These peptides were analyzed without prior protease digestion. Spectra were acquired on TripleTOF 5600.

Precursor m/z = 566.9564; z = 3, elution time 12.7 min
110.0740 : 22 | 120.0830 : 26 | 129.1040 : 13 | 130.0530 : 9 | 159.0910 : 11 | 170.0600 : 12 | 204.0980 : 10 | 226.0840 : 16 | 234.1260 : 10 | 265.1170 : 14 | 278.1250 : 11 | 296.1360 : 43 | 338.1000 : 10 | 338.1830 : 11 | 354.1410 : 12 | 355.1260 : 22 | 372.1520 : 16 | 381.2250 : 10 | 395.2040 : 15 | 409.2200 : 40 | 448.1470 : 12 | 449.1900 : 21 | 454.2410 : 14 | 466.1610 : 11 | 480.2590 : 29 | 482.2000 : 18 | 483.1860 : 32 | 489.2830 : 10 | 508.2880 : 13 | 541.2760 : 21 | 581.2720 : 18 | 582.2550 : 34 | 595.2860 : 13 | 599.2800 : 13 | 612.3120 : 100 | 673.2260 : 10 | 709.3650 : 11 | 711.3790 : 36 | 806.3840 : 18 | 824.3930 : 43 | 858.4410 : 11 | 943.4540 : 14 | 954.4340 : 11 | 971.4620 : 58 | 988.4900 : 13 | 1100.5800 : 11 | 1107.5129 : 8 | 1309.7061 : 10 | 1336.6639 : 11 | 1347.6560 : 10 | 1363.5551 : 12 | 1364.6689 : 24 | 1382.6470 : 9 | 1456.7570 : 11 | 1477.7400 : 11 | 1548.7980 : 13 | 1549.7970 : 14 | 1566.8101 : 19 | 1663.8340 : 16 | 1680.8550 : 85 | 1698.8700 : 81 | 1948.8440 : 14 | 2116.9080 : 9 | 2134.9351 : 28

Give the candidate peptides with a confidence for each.
QNEQVKNFVASHIAN (very high)

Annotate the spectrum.
204.0980: y2 +AN, 454.2410: y4 +HI, 541.2760: y5 +S, 612.3120: y6 +A, 711.3790: y7 +V, 858.4410: y8 +F, 1100.5800: y10 +KN, 1456.7570: y13 +EQV, 372.1520: b3 +QNE, 599.2800: b5 +QV, 988.4900: b8 +KNF, 1566.8101: b14, 595.2860: y6-NH3, 1309.7061: y12-H2O, 226.0840: b2-NH3, 354.1410: b3-H2O, 355.1260: b3-NH3, 482.2000: b4-H2O, 483.1860: b4-NH3, 581.2720: b5-H2O, 582.2550: b5-NH3, 709.3650: b6-H2O, 824.3930: b7-NH3, 971.4620: b8-NH3, 1364.6689: b12-H2O, 1548.7980: b14-H2O, 1698.8700: prec, 278.1250: ASH-H2O internal, 296.1360: ASH internal, 338.1830: SHI internal, 395.2040: VASH internal, 409.2200: ASHI internal, 489.2830: VKNF internal, 110.0740: H immonium, 120.0830: F immonium, 1549.7970: b14-H2O isotope

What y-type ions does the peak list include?
y2, y4, y5, y6, y7, y8, y10 and y13.